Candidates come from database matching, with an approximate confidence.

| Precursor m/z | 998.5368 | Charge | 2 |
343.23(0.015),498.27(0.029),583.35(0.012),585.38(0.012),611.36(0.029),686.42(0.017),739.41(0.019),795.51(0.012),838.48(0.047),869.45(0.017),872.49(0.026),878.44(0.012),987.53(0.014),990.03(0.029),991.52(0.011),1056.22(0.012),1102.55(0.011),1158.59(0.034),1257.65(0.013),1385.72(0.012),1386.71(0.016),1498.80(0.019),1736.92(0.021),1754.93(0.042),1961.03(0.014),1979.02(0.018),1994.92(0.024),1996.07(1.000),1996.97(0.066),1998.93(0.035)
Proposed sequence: LQQQIQVGNDWTNKPVK
How sure: more likely than not, 80%
Runners-up: IQQQIQVGNDWTNKPVK - less likely, 15%
Mass alone cannot separate the I and L versions.
Explained peaks, assuming the first: 1996.07 [precursor], 838.48 [b7], 1754.93 [y15], 1158.59 [y10], 611.36 [b5], 990.03 [precursor-NH3^2], 498.27 [b4], 872.49 [y7], 1736.92 [y15-H2O], 739.41 [b6], 1498.80 [y13], 869.45 [y15-NH3^2], 686.42 [y6], 1386.71 [y12 isotope], 343.23 [y3], 987.53 [y8], 1257.65 [y11], 1385.72 [y12], 585.38 [y5], 991.52 [b9-H2O]

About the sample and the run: Derived from Chryseobacterium nematophagum. Sample conditions: material: culture supernatant (secreted proteins); time: overnight culture; extract: TCA precipitation. Protease used: trypsin. The spectra were recorded on timsTOF HT.